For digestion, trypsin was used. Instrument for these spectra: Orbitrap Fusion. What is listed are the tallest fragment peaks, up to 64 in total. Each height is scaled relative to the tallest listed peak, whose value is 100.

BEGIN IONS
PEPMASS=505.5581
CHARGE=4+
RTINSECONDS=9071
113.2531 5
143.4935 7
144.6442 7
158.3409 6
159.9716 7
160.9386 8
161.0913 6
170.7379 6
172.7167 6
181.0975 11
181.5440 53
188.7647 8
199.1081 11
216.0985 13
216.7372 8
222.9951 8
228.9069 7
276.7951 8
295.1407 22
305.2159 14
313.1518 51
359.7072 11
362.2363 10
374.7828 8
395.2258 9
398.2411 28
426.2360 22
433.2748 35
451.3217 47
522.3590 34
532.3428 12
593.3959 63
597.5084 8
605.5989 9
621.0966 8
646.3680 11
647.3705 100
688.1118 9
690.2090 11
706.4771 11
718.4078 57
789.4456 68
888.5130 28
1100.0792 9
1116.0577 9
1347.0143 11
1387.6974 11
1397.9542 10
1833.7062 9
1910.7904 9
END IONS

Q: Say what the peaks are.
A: 451.32 (y_1 +K(+304.21)) | 522.36 (y_2 +A) | 593.40 (y_3 +A) | 706.48 (y_4 +I) | 362.24 (b_1 +(+304.21)-G) | 433.27 (b_2 +A) | 532.34 (b_3 +V) | 647.37 (b_4 +D) | 718.41 (b_5 +A) | 789.45 (b_6 +A) | 888.51 (b_7 +V) | 181.10 (internal PT-H2O) | 199.11 (internal PT) | 216.10 (internal TN) | 295.14 (internal PTN-H2O) | 313.15 (internal PTN) | 426.24 (internal PTNI) | 305.22 (tag ion)

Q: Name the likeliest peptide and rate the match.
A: (+304.21)-GAVDAAVPTNIIAAK(+304.21) (99%)